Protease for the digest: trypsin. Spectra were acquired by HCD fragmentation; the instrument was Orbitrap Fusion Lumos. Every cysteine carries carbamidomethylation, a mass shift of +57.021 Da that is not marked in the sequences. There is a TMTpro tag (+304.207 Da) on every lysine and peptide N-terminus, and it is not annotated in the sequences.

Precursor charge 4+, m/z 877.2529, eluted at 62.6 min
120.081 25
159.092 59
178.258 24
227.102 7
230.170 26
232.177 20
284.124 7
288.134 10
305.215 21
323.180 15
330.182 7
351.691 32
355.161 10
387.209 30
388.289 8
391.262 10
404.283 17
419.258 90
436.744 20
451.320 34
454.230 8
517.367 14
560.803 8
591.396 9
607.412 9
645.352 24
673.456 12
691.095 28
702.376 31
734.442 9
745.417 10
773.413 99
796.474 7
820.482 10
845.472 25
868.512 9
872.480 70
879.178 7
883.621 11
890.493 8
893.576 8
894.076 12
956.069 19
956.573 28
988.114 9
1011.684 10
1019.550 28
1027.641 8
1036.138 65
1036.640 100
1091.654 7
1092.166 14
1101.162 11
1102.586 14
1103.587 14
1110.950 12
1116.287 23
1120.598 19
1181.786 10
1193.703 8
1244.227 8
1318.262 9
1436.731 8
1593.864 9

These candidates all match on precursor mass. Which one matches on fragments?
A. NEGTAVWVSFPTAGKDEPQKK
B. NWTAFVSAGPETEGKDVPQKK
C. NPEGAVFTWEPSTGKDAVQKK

Result: C, NPEGAVFTWEPSTGKDAVQKK.

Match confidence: 99%
Ion assignments: y1 451.320, y2 883.621, y3 1011.684, y5 1181.786, y5^2+ 591.396, y8^2+ 893.576, y11^2+ 1036.138, y11^3+ 691.095, y13^2+ 1193.703, y14^2+ 1244.227, b1 419.258, b3 645.352, b4 702.376, b5 773.413, b6 872.480, b7 1019.550, b8 1120.598, y12-H2O^2+ 1091.654, b8-H2O 1102.586, a1 391.262, a5 745.417, PE internal 227.102, PEG internal 284.124, TW internal 288.134, PEGA internal 355.161, PEGAV internal 454.230, PSTGKD internal 890.493, immonium F 120.081, immonium W 159.092, intact tag 305.215, y8^2+ 13C 894.076, y11^2+ 13C 1036.640, b8-H2O 13C 1103.587